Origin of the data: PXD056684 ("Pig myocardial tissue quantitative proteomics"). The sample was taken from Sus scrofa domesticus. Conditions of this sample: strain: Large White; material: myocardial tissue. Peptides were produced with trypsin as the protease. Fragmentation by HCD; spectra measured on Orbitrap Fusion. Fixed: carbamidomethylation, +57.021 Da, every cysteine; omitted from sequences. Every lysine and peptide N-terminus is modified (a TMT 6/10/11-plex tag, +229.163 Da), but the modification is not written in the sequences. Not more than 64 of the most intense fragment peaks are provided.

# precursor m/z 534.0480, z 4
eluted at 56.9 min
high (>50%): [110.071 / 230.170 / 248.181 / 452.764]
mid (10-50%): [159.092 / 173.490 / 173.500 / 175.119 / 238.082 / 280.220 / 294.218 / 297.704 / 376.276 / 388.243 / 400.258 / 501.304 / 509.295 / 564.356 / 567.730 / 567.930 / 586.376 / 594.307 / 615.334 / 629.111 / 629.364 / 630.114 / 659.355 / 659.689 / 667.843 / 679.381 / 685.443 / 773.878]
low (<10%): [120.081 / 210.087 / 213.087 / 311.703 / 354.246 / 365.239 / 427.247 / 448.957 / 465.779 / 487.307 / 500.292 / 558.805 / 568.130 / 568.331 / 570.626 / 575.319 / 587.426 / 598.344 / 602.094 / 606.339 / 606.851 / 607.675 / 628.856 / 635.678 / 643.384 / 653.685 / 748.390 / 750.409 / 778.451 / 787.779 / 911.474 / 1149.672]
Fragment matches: 159.092: imm W, 175.119: y1, 230.170: whole tag, 294.218: b1++, 388.243: y4++, 400.258: b3++, 452.764: y5++, 465.779: b4++, 500.292: b5-H2O++, 509.295: b5++, 558.805: y7++, 587.426: b1, 615.334: b7++, 653.685: b11+++, 667.843: y9++, 773.878: y11++
Rank 1: KPDMSPDEGWKR (0.99)
Modifications: only the fixed ones
Molecular formula: C86[13C]12H156N21[15N]3O26S
Precursor neutral mass: 2132.163 Da